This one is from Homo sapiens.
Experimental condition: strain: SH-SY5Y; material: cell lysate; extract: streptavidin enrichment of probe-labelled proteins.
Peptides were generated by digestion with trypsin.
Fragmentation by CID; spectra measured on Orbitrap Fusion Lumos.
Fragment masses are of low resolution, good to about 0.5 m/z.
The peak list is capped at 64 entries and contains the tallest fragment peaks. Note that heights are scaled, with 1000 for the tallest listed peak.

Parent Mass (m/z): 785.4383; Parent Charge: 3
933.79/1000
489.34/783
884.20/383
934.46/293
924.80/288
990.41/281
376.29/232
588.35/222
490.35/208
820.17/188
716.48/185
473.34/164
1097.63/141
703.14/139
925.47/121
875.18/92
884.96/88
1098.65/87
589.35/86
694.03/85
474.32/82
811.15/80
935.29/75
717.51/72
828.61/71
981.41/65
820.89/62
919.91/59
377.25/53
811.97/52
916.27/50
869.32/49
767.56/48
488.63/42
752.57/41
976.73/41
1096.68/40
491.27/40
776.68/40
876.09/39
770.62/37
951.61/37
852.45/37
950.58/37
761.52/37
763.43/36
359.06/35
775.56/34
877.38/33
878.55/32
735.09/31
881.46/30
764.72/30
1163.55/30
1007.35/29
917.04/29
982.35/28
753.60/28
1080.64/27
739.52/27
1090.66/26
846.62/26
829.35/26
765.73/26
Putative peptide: ELVFK(tmt)EDGQEYAQVIK(tmt)
Conf.: confident
Mods: a TMT 6/10/11-plex tag on K5 and a TMT 6/10/11-plex tag on K16
Backbone bonds with an ion: 7 of 15
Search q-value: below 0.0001
Precursor neutral mass: 2353.293 Da
Stretches of unproven order: E1-K5, E6-D7, G8-E10, Y11-A12
Fragment annotation:
y1 +K(tmt) 376.29
y2 +I 489.34
y3 +V 588.35
y4 +Q 716.48
y6 +YA 950.58
b5 846.62
b7 +ED 1090.66
b10^2 +GQE 703.14
b12^2 +YA 820.17
b13^2 +Q 884.20
b15^2 +VI 990.41
b5-H2O 828.61
b10-H2O^2 694.03
b12-H2O^2 811.15
b13-H2O^2 875.18
y12^2 or b14^2 933.79
y1+i 377.25
y2+i 490.35
y3+i 589.35
y4+i 717.51